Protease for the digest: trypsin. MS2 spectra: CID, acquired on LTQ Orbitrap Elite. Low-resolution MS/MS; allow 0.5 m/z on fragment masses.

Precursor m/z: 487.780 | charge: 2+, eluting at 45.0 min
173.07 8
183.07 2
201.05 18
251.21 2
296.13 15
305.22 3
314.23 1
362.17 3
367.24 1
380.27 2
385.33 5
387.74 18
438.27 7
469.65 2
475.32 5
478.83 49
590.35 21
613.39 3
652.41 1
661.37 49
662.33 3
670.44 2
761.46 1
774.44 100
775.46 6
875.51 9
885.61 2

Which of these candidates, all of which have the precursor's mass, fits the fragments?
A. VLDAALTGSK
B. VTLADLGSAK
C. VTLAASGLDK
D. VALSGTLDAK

B

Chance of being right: 99%
Peak identities:
* 774.44 = y8
* 478.83 = precursor-H2O++
* 661.37 = y7
* 590.35 = y6
* 201.05 = b2
* 387.74 = y8++
* 296.13 = b3-H2O or y6++
* 875.51 = y9
* 173.07 = a2
* 438.27 = y9++
* 775.46 = y8 iso1
* 475.32 = y5
* 385.33 = b4
* 305.22 = y3
* 362.17 = y4
* 662.33 = y7 iso1
* 613.39 = b6
* 670.44 = b7
* 183.07 = b2-H2O
* 314.23 = b3
* 367.24 = b4-H2O
* 652.41 = b7-H2O